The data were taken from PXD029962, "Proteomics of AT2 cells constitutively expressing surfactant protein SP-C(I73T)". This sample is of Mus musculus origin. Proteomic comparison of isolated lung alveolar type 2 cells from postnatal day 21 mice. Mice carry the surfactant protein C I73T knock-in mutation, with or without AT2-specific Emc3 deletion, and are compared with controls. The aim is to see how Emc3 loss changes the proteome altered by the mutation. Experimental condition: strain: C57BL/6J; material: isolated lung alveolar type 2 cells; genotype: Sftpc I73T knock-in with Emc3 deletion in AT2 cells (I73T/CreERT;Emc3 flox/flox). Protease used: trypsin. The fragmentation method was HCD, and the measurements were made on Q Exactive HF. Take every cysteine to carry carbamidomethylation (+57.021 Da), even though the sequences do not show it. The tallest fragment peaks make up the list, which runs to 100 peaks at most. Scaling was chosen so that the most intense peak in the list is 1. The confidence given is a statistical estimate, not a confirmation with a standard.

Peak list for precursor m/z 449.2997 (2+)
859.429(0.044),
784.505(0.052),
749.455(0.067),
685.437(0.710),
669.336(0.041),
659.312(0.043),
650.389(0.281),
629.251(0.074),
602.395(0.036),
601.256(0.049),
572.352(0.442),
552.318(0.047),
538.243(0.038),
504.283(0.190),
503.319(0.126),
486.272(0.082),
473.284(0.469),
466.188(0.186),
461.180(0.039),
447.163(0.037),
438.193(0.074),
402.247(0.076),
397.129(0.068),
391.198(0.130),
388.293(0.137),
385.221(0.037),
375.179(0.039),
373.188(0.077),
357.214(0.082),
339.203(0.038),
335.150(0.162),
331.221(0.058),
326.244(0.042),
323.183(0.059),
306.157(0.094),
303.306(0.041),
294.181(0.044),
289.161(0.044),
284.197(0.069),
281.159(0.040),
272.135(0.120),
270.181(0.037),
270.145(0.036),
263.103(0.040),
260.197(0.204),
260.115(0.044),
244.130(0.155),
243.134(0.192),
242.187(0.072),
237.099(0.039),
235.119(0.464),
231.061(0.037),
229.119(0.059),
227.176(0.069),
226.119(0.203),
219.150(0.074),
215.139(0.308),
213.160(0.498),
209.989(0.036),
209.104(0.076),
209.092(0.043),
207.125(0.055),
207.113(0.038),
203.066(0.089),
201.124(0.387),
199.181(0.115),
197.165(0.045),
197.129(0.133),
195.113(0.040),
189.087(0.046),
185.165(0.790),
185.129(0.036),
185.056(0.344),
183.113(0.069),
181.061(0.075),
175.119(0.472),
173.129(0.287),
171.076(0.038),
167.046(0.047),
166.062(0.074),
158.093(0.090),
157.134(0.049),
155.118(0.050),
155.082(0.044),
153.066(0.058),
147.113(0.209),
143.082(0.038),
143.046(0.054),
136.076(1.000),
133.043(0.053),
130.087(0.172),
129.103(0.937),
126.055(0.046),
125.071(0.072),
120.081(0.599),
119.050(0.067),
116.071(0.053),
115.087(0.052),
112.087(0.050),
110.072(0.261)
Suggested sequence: LVLVALNR 99%
PTMs: none
Error: +4.6 ppm
Backbone bonds with an ion: 7 of 7
Order not fixed by the main ion series: none
Peaks accounted for: 175.119 is y1, 289.161 is y2, 402.247 is y3, 473.284 is y4, 572.352 is y5, 685.437 is y6, 784.505 is y7, 213.160 is b2, 326.244 is b3, 158.093 is y1-NH3, 272.135 is y2-NH3, 385.221 is y3-NH3, 185.165 is a2, 284.197 is internal-LVA, 112.087 is immonium R-NH3